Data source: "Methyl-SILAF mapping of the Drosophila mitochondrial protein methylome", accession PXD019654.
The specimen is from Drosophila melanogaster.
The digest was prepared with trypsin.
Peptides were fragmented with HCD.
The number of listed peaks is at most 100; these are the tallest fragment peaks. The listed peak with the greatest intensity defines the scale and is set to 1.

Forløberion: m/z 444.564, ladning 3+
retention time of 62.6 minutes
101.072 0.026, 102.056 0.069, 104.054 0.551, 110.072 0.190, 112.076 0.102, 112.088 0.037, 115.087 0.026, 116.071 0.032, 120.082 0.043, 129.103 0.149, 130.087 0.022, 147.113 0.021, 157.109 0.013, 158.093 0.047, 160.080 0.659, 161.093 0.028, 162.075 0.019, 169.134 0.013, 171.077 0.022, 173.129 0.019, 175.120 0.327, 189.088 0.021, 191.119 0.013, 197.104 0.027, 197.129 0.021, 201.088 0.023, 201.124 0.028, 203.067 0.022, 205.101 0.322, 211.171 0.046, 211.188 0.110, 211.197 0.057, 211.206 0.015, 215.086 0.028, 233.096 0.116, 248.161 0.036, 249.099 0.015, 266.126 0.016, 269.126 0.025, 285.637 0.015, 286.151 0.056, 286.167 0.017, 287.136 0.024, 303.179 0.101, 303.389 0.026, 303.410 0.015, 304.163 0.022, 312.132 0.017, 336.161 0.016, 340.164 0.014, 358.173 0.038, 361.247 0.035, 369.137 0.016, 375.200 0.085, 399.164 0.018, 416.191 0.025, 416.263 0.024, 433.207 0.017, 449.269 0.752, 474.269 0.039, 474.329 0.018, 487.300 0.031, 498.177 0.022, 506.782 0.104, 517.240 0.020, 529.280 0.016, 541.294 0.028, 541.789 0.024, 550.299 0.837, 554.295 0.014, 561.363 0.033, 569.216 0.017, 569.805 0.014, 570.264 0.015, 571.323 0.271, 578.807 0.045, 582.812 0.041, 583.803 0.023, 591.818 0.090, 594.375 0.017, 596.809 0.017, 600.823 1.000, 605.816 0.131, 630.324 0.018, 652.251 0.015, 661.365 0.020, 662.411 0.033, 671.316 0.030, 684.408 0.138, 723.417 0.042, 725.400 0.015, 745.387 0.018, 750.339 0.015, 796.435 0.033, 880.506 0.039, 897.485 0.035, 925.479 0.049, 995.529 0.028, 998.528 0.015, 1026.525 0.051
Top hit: MTSDGRLPVAER
Match probability: 0.99
Mods: none
Molecular formula: C54H94N18O19S
Calculated mass: 1330.6663 Da
Explained intensity: 65%
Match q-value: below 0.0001
Protein: Mitochondrial 2-oxoglutarate/malate carrier protein (Dmel\CG1907, Q9VAJ9)
Position in protein: 143-154
Species: Drosophila melanogaster
Precursor neutral mass: 1330.670 Da
Order taken from the database: G5-R6
Assignments: 102.056 is immonium E; 104.054 is immonium M; 112.088 is immonium R-NH3; 157.109 is y1-H2O; 158.093 is y1-NH3; 161.093 is TS-CO internal; 169.134 is PV-CO internal; 171.077 is TS-H2O internal; 175.120 is y1; 189.088 is TS internal; 197.129 is PV internal; 201.088 is AE internal; 203.067 is SD internal; 205.101 is a2; 215.086 is b2-H2O; 233.096 is b2; 286.151 is y2-H2O; 286.167 is y5²⁺; 287.136 is y2-NH3; 304.163 is y2; 358.173 is y3-NH3; 375.200 is y3; 416.191 is SDGR internal; 449.269 is y8²⁺; 474.269 is y4; 506.782 is y9²⁺; 541.294 is y10-H2O²⁺; 541.789 is y10-NH3²⁺; 550.299 is y10²⁺; 554.295 is y5-NH3; 571.323 is y5; 591.818 is y11-H2O²⁺; 600.823 is y11²⁺; 684.408 is y6; 880.506 is y8-NH3; 995.529 is y9-NH3